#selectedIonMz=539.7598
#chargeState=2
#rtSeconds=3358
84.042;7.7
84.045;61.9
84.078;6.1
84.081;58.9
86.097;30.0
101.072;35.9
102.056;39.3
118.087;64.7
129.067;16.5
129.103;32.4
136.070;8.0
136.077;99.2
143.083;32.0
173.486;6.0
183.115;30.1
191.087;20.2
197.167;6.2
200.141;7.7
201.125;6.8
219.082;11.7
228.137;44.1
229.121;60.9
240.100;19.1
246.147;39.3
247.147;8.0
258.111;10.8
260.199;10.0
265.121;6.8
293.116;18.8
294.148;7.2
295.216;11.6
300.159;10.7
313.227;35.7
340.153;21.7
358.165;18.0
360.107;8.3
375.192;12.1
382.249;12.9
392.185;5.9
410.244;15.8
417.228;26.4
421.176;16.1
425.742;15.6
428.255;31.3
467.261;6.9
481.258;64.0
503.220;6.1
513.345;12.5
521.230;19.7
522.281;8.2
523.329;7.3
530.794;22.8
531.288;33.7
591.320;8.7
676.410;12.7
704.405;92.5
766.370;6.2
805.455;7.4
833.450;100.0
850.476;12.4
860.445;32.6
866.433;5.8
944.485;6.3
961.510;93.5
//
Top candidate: SMDDEIQKL
Conf.: leaning
Not ruled out: nothing close
Measured neutral mass: 1077.505 Da
Matched peaks: E-H2O immonium 84.045; K-NH3 immonium 84.081; L/I immonium 86.097; Q immonium 101.072; E immonium 102.056; a2 191.087; b2 219.082; y2 260.199; y7 860.445

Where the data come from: The sample was obtained from Homo sapiens. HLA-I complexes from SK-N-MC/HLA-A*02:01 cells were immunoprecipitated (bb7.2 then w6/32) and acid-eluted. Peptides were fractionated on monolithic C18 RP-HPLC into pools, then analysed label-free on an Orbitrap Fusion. Sample details: run type: fraction series; strain: SK-N-MC expressing HLA-A*02:01; material: cells; health: Ewing sarcoma; treatment: interferon gamma; dose: 100 IU/mL; time: 24 h; extract: HLA class I peptides (bb7.2 immunoprecipitation); fraction: 8. Digestion: none; peptides measured without protease treatment. Mass spectrometer: Orbitrap Fusion. Fragmentation method: HCD.